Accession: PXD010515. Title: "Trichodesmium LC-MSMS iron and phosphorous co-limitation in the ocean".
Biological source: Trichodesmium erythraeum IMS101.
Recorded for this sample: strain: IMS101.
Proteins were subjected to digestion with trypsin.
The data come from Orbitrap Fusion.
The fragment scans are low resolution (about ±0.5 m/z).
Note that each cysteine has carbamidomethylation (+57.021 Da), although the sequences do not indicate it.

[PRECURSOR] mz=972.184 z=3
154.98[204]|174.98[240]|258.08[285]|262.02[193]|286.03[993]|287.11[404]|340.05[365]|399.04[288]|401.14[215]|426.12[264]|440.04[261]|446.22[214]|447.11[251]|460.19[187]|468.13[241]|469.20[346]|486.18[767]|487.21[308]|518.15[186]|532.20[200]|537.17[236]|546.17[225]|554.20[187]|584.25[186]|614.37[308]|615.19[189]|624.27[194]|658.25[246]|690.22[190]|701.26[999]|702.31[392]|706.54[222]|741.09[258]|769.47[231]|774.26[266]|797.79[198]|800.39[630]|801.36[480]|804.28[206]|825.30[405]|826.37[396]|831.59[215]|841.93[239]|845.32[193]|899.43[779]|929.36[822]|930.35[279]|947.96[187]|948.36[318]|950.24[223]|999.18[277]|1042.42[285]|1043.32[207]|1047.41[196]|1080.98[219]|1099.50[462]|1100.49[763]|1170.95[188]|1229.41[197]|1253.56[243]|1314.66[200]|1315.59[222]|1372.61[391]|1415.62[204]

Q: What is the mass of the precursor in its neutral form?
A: Applying (m/z − 1.00728) × 3 yields 2913.530 Da.

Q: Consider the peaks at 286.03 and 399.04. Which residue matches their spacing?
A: The spacing of 113.01 matches leucine or isoleucine (L/I), whose residue mass is 113.08.

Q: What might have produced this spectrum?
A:
1. VWIFVEGKPLEMLGSEGLEVSQPITR (confidence 99%)

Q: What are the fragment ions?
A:
- 701.26: y6
- 286.03: b2
- 929.36: y8
- 899.43: b16-H2O(2+)
- 486.18: y4
- 800.39: y7
- 1099.50: y10
- 702.31: y6 M+1
- 1372.61: y13
- 469.20: y4-NH3
- 614.37: y5
- 487.21: y4 M+1
- 399.04: b3
- 1042.42: y9 or y19(2+)
- 258.08: a2 or y2-H2O
- 930.35: y8 M+1
- 774.26: b6
- 658.25: y12(2+)
- 468.13: y4-H2O
- 174.98: y1
- 546.17: b4
- 1315.59: y12
- 518.15: a4

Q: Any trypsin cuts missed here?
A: No missed cleavages.

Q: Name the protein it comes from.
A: GerMN domain-containing protein (Tery_1316, Q116D4), residues 198 to 223.